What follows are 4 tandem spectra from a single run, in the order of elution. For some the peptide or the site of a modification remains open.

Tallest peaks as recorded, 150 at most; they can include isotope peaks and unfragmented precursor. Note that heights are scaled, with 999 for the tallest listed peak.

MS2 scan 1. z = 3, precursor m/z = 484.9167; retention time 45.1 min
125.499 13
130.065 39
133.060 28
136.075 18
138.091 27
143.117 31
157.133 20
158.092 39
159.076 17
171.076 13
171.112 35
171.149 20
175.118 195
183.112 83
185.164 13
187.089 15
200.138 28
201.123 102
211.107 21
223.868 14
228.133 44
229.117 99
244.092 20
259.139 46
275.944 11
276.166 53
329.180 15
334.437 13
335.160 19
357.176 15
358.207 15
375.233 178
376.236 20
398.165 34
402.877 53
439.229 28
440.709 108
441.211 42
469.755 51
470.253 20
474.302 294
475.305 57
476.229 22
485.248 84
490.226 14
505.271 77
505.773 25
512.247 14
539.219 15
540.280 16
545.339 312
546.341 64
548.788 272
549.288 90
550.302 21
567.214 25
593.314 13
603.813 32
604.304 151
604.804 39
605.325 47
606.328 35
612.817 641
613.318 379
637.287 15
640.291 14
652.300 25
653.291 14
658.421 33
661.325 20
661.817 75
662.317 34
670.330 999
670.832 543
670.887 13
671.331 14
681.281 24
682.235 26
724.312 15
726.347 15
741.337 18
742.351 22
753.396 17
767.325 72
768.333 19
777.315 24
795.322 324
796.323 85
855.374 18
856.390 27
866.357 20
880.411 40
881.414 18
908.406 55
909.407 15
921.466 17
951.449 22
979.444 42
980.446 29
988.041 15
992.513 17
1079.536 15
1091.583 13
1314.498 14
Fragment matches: -
Putative peptide: unidentified

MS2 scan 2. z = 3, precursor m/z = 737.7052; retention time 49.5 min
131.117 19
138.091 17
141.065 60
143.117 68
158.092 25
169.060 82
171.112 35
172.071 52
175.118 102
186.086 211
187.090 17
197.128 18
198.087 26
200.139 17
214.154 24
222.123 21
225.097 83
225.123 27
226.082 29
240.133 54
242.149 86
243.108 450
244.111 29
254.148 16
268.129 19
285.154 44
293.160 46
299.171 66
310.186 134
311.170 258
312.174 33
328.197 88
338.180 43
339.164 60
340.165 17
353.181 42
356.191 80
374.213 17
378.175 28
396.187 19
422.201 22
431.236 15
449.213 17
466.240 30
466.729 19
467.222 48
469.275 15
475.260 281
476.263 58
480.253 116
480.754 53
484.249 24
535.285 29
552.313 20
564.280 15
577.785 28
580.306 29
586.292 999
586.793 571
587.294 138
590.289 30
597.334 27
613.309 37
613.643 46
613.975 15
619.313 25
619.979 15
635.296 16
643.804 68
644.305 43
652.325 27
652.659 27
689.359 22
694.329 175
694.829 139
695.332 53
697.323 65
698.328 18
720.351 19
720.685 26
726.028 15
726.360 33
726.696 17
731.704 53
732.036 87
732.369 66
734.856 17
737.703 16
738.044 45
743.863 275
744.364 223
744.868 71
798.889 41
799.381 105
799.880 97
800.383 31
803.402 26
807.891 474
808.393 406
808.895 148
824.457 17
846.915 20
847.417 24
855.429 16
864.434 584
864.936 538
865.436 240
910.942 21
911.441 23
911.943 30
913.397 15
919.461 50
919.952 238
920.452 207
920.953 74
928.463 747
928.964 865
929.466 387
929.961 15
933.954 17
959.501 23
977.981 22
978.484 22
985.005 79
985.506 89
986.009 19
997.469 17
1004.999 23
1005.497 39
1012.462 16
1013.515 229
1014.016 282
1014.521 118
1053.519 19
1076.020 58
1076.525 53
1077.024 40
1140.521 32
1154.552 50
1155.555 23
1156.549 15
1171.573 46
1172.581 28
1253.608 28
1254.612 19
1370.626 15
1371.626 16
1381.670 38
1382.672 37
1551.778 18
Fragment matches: 586.29 -> y10 2+; 928.96 -> y16 2+ isotope; 928.46 -> y16 2+; 864.43 -> y15 2+; 586.79 -> y10 2+ isotope; 864.94 -> y15 2+ isotope; 807.89 -> y14 2+; 243.11 -> b3; 808.39 -> y14 2+ isotope; 929.47 -> y16 2+ 2nd isotope; 1014.02 -> y18 2+ isotope; 475.26 -> y4; 743.86 -> y13 2+; 865.44 -> y15 2+ 2nd isotope; 919.95 -> y16-NH3 2+; 1013.52 -> y18 2+; 744.36 -> y13 2+ isotope; 186.09 -> b2; 920.45 -> y16-NH3 2+ isotope; 694.33 -> y12 2+; 808.90 -> y14 2+ 2nd isotope; 694.83 -> y12 2+ isotope; 587.29 -> y10 2+ 2nd isotope; 1014.52 -> y18 2+ 2nd isotope; 480.25 -> y8 2+; 799.38 -> y14-NH3 2+; 175.12 -> y1; 799.88 -> y14-NH3 2+ isotope; 985.51 -> y17 2+ isotope; 328.20 -> a4; 732.04 -> parent-NH3 3+; 242.15 -> internal IQ; 225.10 -> b3-H2O; 169.06 -> b2-NH3; 356.19 -> b4; 985.01 -> y17 2+; 920.95 -> y16-NH3 2+ 2nd isotope; 744.87 -> y13 2+ 2nd isotope; 643.80 -> y11 2+; 143.12 -> internal GI-CO; 299.17 -> internal GIQ; 732.37 -> parent-NH3 3+ isotope; 697.32 -> internal PDRNVD; 339.16 -> b4-NH3; 476.26 -> y4 isotope; 695.33 -> y12 2+ 2nd isotope; 480.75 -> y8 2+ isotope; 731.70 -> parent-H2O 3+; 172.07 -> internal NG; 919.46 -> b17 2+; 1154.55 -> y10-NH3; 467.22 -> b5-NH3; 1171.57 -> y10; 285.15 -> internal NGI; 338.18 -> b4-H2O; 644.31 -> y11 2+ isotope; 798.89 -> y14-H2O 2+; 1005.50 -> y18-NH3 2+ isotope; 171.11 -> internal GI; 800.38 -> y14-NH3 2+ 2nd isotope; 466.24 -> b5-H2O; 911.94 -> b17-NH3 2+ 2nd isotope; 590.29 -> y5; 226.08 -> b3-NH3; 580.31 -> b6-NH3; 244.11 -> b3 isotope; 577.79 -> y10-NH3 2+; 1172.58 -> y10 isotope; 597.33 -> b6; 803.40 -> y7; 158.09 -> a2; 214.15 -> internal IQ-CO; 484.25 -> b5; 959.50 -> y8; 1155.56 -> y10-NH3 isotope; 1005.00 -> y18-NH3 2+; 911.44 -> b17-NH3 2+ isotope; 689.36 -> y6; 910.94 -> b17-NH3 2+; 986.01 -> y17 2+ 2nd isotope; 698.33 -> internal PDRNVD isotope; 340.17 -> b4-NH3 isotope; 187.09 -> b2 isotope; 734.86 -> y13-H2O 2+; 374.21 -> y3; 824.46 -> b8; 855.43 -> y15-H2O 2+; 635.30 -> y11-NH3 2+; 737.70 -> parent 3+; 1371.63 -> y12-NH3 isotope; 469.28 -> internal QLQV; 929.96 -> y16 2+ 3rd isotope; 1156.55 -> y10-NH3 2nd isotope; 1370.63 -> y12-NH3
Putative peptide: ANGIQLQVTDPDRNVDTAQR [0.99]
Formula: C90H151N31O34 | Cleavages seen: 16 of 19 | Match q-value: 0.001

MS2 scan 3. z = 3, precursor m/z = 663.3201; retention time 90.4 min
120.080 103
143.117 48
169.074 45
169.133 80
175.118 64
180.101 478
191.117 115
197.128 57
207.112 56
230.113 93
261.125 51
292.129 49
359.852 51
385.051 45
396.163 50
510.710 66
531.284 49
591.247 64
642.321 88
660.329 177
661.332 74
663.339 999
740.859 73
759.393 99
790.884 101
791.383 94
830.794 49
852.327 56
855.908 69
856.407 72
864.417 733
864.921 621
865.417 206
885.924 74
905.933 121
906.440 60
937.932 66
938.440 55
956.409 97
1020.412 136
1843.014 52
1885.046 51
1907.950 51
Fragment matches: -
Putative peptide: no peptide assigned

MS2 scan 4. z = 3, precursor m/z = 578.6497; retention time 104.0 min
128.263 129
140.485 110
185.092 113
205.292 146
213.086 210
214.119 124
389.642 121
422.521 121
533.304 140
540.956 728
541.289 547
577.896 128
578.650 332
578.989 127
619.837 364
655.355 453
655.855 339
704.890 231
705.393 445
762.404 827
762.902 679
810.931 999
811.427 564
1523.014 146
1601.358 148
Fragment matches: 810.93 -> y16 2+; 762.40 -> y15 2+; 540.96 -> y16 3+; 762.90 -> y15 2+ isotope; 811.43 -> y16 2+ isotope; 541.29 -> y16 3+ isotope; 655.36 -> y13 2+; 619.84 -> y12 2+; 655.86 -> y13 2+ isotope; 578.65 -> parent 3+; 704.89 -> y14 2+; 213.09 -> internal PD; 533.30 -> y5; 578.99 -> parent 3+ isotope; 185.09 -> internal PD-CO
Putative peptide: LPDVAGVVVEVTALSSR and a sodium ion in place of a proton (+21.982 Da), position not fixed by the fragments [0.40]

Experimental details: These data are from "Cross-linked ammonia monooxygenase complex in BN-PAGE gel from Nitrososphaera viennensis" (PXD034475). organism=Nitrososphaera viennensis EN76. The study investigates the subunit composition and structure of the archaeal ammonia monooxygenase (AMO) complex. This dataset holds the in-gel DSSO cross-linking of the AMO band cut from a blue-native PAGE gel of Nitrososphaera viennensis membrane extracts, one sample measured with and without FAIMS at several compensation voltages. Experimental condition: strain: EN76; material: membrane protein complex (ammonia monooxygenase band); treatment: DSSO cross-linking; medium: freshwater medium with ammonium chloride and pyruvate, continuous culture; extract: DDM membrane extract, BN-PAGE band 7. Protease used: trypsin. Peptides were fragmented with HCD and the spectra were recorded on Q Exactive HF.